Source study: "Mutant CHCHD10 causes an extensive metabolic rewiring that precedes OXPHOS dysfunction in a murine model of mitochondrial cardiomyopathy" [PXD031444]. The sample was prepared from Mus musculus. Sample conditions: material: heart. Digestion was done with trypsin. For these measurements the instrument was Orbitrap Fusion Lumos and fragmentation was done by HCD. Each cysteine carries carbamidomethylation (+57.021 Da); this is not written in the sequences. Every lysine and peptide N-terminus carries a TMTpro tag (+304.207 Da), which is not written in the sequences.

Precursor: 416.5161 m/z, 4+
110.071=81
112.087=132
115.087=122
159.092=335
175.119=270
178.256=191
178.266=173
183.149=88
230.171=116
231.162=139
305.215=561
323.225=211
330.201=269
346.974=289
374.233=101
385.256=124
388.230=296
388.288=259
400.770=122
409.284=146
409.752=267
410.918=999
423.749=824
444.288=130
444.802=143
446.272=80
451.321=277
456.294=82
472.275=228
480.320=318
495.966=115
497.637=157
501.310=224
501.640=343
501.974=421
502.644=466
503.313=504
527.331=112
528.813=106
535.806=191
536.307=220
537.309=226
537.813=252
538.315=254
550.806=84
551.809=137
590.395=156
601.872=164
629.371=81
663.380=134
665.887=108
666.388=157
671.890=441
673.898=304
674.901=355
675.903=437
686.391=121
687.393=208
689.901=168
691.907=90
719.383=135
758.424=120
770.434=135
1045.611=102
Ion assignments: y_1 (451.321) | y_4++ (409.284) | y_5++ (444.802) | y_6++ (480.320) | y_8++ (601.872) | b_1++ (231.162) | b_4++ (388.230) | b_5++ (423.749) | b_6++ (472.275) | b_7++ (528.813) | y_2-NH3 (590.395) | y_4-NH3++ (400.770) | b_2-NH3 (501.310) | b_3-NH3 (687.393) | b_4-NH3 (758.424) | imm R-NH3 (112.087) | imm W (159.092) | intact tag (305.215)
Proposed sequence: RGWAAPIRK - near certain
Modifications: only the fixed ones | Elemental formula: C64[13C]14H129N19[15N]4O16 | Error: +0.9 ppm | Share of listed intensity explained: 31% | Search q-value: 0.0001 | Source protein: Haloacid dehalogenase-like hydrolase domain-containing 5 (Hdhd5, Q91WM2) | Precursor neutral mass: 1662.035 Da | Order taken from the database: G2-W3